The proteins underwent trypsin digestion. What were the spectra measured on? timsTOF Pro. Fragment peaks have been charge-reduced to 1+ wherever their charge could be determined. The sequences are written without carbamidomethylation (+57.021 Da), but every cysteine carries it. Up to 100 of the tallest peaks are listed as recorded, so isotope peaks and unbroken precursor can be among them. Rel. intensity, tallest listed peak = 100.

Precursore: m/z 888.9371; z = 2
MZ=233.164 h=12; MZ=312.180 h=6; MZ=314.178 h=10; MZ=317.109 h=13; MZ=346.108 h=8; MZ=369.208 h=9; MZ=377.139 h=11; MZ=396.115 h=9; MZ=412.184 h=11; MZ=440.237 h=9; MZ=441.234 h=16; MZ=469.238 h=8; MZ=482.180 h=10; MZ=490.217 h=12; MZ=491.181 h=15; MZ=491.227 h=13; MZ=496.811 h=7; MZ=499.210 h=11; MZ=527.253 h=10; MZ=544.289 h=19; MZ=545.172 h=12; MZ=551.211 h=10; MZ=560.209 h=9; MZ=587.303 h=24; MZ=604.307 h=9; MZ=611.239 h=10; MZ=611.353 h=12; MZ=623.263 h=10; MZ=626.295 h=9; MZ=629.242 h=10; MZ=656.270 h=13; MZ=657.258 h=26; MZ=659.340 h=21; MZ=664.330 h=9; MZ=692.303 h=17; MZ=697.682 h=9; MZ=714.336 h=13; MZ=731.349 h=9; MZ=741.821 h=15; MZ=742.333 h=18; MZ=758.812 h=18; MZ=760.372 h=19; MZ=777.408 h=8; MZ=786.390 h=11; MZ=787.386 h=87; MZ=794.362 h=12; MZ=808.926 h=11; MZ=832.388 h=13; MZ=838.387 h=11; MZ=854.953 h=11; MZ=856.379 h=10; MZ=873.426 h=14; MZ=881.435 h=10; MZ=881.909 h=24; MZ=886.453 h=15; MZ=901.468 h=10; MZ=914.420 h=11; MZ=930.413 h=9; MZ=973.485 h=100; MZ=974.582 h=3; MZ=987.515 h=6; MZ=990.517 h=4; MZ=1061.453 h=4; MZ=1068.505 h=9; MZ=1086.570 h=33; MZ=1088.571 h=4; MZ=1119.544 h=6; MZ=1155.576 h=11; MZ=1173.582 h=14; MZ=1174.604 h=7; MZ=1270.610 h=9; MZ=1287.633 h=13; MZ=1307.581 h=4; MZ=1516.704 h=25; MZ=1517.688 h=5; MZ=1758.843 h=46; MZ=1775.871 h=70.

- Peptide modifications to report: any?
  None.

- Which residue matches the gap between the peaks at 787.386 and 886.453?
  The separation is 99.067, consistent with valine (V) at residue mass 99.068.

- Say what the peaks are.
  * 233.164 = a2
* 312.180 = y2
* 317.109 = int DNS
* 440.237 = y3
* 587.303 = y4
* 786.390 = b7-H2O
* 787.386 = y6
* 832.388 = y14^2
* 873.426 = b8-H2O
* 886.453 = y7
* 973.485 = y8
* 1086.570 = y9
* 1119.544 = b10
* 1155.576 = y10-H2O
* 1173.582 = y10
* 1270.610 = y11-NH3
* 1287.633 = y11
* 1516.704 = y13

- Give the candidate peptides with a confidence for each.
  IFNDNSLSVEAFQHR (secure, 99%)